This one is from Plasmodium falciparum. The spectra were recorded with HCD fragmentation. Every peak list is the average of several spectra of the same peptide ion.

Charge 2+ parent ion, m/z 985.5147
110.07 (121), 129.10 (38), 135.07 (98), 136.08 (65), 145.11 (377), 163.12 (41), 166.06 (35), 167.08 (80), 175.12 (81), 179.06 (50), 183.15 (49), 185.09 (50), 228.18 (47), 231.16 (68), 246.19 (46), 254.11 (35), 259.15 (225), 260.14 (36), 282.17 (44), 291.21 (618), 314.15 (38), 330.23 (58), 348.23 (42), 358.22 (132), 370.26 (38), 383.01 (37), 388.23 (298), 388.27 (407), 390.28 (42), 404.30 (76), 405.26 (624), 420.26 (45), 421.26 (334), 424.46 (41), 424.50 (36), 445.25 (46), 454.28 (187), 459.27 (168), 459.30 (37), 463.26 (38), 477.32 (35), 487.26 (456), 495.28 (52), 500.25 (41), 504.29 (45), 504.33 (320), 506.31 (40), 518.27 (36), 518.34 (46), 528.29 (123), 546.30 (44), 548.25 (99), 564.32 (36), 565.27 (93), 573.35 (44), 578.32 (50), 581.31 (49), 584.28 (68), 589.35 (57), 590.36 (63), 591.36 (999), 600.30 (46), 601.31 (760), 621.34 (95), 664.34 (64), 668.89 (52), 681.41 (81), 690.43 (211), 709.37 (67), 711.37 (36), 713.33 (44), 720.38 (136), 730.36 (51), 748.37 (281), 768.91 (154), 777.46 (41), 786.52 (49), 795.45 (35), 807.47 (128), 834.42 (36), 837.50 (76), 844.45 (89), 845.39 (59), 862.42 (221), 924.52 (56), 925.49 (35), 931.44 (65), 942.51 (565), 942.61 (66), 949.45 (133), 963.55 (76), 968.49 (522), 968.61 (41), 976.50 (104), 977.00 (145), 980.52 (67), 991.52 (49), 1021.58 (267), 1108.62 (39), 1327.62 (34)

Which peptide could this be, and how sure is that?
[iTRAQ4plex]-NVENFNSPSFVSVNK[iTRAQ4plex] [confident, 99%]

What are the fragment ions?
* 591.36 = y4+
* 601.31 = b4+
* 405.26 = y2+
* 291.21 = y1+
* 487.26 = b3+
* 145.11 = intact tag
* 504.33 = y3+
* 388.23 = y2-NH3+
* 748.37 = b5+
* 1021.58 = y8+
* 259.15 = b1+
* 862.42 = b6+
* 690.43 = y5+
* 459.27 = a3+
* 977.00 = precursor-NH3++
* 720.38 = a5+
* 949.45 = b7+
* 358.22 = b2+
* 976.50 = precursor-H2O++
* 167.08 = int. SP-H2O
* 837.50 = y6+
* 584.28 = b4-NH3+
* 231.16 = a1+
* 931.44 = b7-H2O+
* 845.39 = b6-NH3+
* 330.23 = a2+
* 924.52 = y7+
* 730.36 = b5-H2O+
* 185.09 = int. SP
* 573.35 = y4-H2O+
* 518.27 = int. PSFVS
* 834.42 = a6+